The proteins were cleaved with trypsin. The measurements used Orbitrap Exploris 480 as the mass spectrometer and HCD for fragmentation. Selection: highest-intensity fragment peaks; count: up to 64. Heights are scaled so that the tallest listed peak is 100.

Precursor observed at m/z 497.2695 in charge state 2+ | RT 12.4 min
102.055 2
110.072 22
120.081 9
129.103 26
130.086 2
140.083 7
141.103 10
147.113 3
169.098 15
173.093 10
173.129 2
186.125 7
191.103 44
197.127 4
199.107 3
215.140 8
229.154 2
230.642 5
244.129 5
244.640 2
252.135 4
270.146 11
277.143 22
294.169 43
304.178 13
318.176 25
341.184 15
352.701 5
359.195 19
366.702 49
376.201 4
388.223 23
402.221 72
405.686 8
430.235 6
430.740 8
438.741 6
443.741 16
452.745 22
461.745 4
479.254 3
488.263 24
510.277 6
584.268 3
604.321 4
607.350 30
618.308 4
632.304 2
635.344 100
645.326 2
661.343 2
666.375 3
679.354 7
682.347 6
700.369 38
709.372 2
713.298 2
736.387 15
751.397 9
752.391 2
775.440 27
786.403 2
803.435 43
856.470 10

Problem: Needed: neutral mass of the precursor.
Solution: Mass (neutral) 992.524 Da, computed as (m/z − 1.00728) × 2.

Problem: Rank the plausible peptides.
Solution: HRPPFPATA (near certain)

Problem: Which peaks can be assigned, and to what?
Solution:
  191.103 y2
  359.195 y4
  700.369 y7
  856.470 y8
  294.169 b2
  244.640 b4^2
  635.344 b5
  318.176 b5^2
  366.702 b6^2
  803.435 b7
  402.221 b7^2
  452.745 b8^2
  173.093 y2-18
  244.129 y3-18
  341.184 y4-18
  277.143 b2-17
  786.403 b7-17
  443.741 b8-18^2
  607.350 a5
  775.440 a7
  141.103 int(PA-28)
  169.098 int(PA)
  252.135 int(PAT-18)
  270.146 int(PAT)
  510.277 int(PPFPA)
  110.072 immonium H
  120.081 immonium F

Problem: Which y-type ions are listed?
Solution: y2, y4, y7 and y8.

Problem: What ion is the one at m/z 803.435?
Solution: m/z 803.435 is identified as b7, representing the first 7 residues (HRPPFPA), charge 1+.

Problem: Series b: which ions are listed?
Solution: b2, b4, b5, b6, b7 and b8.

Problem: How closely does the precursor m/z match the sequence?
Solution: Error in ppm: +5.3 (calculated m/z 497.2669).